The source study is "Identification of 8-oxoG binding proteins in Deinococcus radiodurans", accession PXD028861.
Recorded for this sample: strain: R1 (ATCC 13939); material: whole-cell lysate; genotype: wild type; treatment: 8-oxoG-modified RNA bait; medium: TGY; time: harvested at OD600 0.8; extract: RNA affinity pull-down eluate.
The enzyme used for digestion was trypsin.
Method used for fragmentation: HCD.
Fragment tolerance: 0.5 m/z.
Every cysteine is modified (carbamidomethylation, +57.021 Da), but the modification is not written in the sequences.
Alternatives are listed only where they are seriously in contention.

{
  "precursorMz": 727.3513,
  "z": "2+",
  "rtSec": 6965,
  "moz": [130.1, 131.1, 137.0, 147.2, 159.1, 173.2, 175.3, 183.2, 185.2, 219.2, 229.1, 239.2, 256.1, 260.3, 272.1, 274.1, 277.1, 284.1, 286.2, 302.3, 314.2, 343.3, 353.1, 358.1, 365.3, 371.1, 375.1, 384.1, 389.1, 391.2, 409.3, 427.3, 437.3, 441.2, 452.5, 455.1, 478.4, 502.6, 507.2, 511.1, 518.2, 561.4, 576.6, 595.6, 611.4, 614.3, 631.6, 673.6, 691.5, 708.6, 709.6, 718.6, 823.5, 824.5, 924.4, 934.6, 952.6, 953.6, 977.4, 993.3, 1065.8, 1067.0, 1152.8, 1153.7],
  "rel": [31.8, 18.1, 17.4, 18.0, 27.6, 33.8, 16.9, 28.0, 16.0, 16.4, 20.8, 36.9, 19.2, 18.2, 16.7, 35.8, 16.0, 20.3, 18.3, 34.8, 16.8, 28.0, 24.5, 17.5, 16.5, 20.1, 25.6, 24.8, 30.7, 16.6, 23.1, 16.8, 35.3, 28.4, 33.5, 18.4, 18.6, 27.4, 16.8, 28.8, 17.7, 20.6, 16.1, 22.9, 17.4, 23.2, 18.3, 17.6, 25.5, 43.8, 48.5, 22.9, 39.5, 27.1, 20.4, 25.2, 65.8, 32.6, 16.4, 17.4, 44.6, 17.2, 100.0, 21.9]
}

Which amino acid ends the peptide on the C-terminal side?
Arginine, i.e. R.

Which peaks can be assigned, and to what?
y1 +R 175.3 | y5 561.4 | y6 +F 708.6 | y7 +D 823.5 | y8 +E 952.6 | y9 +L 1065.8 | y10 +S 1152.8 | b2 +DW 302.3 | b3 +S 389.1 | b4 +L 502.6 | b5 +E 631.6 | y6-NH3 691.5 | y8-H2O 934.6 | b2-H2O 284.1 | a2 274.1 | prec-H2O++ 718.6 | W immonium 159.1 | y7 M+1 824.5 | y8 M+1 953.6 | y10 M+1 1153.7

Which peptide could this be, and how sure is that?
{"DWSLEDFTTALR": "almost certain"}

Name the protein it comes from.
C-type cytochrome, putative (DR_2095, Q9RSM9), residues 163 to 174.